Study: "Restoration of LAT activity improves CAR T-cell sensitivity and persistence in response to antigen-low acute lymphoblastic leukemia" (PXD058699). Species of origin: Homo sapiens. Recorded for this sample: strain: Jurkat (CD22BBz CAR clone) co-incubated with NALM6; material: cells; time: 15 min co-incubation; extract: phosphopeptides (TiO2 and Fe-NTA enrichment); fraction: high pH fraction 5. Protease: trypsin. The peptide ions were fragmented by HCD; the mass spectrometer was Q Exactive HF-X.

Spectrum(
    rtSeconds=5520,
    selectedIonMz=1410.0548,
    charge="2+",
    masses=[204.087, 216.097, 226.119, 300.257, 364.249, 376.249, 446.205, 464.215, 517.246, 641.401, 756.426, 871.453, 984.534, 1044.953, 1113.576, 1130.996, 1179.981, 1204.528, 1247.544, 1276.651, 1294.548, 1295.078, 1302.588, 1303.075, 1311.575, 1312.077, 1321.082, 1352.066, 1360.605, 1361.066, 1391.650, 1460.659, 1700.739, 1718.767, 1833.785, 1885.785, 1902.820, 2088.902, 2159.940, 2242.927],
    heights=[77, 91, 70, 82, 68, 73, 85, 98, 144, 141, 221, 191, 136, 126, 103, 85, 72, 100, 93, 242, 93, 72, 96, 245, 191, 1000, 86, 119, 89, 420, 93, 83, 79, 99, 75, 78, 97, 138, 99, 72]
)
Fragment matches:
- b2, 216.097
- y3, 364.249
- b4-H2O, 446.205
- b4, 464.215
- b5-H2O, 517.246
- y5, 641.401
- y6, 756.426
- y7, 871.453
- y8, 984.534
- y9, 1113.576
- y19-H3PO4^2, 1179.981
- y10, 1276.651
- precursor-H3PO4^2, 1361.066
- y11, 1391.650
- y14-H3PO4, 1718.767
- y15-H3PO4, 1833.785
What it could be: {"NTFTAWS(ph)DEES(ph)DYEIDDR(+6)DVNK(+4)": "90%", "NTFT(ph)AWSDEES(ph)DYEIDDR(+6)DVNK(+4)": "5%"}
The site of the modification is ambiguous.
Theoretical neutral mass: 2818.0929 Da; Precursor error: +0.7 ppm; Backbone bonds with an ion: 10 of 21; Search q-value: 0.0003; Protein's organism: Homo sapiens; Measured neutral mass: 2818.095 Da; Residues whose order the peaks leave open: N1-T2, F3-T4, A5-S11, R18-D19, V20-K22